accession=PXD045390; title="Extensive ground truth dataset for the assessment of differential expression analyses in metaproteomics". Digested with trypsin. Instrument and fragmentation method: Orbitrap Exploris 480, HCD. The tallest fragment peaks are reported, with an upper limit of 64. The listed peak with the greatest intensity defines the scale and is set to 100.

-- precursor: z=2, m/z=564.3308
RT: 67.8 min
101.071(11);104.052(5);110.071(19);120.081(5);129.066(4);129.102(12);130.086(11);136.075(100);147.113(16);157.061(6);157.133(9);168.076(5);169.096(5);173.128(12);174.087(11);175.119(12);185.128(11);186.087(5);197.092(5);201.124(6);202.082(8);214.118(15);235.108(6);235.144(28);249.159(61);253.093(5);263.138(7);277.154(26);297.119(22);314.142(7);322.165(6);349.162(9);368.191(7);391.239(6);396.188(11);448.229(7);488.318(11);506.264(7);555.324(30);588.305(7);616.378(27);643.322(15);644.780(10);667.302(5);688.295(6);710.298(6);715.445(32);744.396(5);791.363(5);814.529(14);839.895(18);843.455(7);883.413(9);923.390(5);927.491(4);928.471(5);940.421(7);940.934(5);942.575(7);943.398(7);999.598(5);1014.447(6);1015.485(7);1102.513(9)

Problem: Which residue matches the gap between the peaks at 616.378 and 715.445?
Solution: The step is 99.067; valine (V) has residue mass 99.068 and matches it.

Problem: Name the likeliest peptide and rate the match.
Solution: QGQVVQSLLR
Conf.: almost certain

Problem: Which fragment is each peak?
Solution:
m/z 101.071: a1
m/z 168.076: b2-H2O
m/z 175.119: y1
m/z 186.087: b2
m/z 297.119: b3-NH3
m/z 314.142: b3
m/z 396.188: b4-NH3
m/z 488.318: y4
m/z 555.324: p-H2O²⁺
m/z 616.378: y5
m/z 715.445: y6
m/z 942.575: y8
m/z 999.598: y9
Likely interfering peptide: IYVNSPGGHVESGDSIHDMIK, 4+, precursor 564.52. Ions: y1 147.113, b2 277.154, y3 391.239, y4 506.264, y5 643.322, y9 1015.485, y10 1102.513